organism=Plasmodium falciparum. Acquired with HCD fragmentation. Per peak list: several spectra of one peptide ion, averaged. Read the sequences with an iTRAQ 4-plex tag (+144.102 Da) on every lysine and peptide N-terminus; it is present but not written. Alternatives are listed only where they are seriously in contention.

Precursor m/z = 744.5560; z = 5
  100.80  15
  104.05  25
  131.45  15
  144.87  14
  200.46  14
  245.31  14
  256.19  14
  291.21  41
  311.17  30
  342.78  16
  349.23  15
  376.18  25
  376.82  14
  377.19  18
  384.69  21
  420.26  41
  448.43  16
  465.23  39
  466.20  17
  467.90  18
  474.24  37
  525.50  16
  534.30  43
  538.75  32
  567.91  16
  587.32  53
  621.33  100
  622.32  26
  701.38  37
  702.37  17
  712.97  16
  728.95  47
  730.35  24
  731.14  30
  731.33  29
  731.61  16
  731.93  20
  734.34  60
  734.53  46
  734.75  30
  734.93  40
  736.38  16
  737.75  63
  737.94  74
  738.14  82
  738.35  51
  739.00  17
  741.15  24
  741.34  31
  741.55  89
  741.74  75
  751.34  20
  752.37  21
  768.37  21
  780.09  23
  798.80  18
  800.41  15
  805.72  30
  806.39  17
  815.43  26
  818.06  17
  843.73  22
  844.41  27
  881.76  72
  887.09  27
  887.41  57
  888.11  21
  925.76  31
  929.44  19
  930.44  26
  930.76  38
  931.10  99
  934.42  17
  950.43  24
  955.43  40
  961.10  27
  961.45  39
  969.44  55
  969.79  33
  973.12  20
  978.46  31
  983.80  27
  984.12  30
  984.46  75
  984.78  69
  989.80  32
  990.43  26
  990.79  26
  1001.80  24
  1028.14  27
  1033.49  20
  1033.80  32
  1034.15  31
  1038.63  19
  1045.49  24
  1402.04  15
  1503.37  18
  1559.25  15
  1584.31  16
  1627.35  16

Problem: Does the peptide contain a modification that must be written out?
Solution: Yes. On the peptide: oxidation on M8.

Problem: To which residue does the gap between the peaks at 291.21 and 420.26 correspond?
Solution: A difference of 129.05 is observed; it matches glutamate (E), residue mass 129.04.

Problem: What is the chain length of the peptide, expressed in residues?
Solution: 29 residues.

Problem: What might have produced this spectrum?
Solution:
- NQSINNNM[+15.9949]NNENADKNVPHLDQSAMSNEK (90%)
- NQSINNNMNNENADKNVPHLDQSAM[+15.9949]SNEK (10%)
Same sequence; the site is what is uncertain.

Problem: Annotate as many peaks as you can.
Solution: 621.33: y4+; 931.10: y22+++ 13C; 741.55: p-NH3^5 13C2; 741.74: p-NH3^5 13C3; 881.76: y21+++; 734.34: y5-H2O+; 587.32: b4+; 534.30: y3+; 291.21: y1+; 420.26: y2+; 930.76: y22+++; 701.38: b5+; 474.24: b3+; 989.80: b24+++; 741.34: p-NH3^5 13C; 311.17: y4++; 805.72: y19+++; 622.32: y4+ 13C; 815.43: b6+; 930.44: p++++; 104.05: imm. M; 741.15: p-NH3^5; 843.73: y20+++; 752.37: y5+; 1033.49: b25+++; 929.44: b7+; 806.39: y6-NH3+; 800.41: y13++

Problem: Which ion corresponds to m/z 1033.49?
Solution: At m/z 1033.49 the ion is b25+++, which denotes the first 25 residues (NQSINNNMNNENADKNVPHLDQSAM), charge 3+.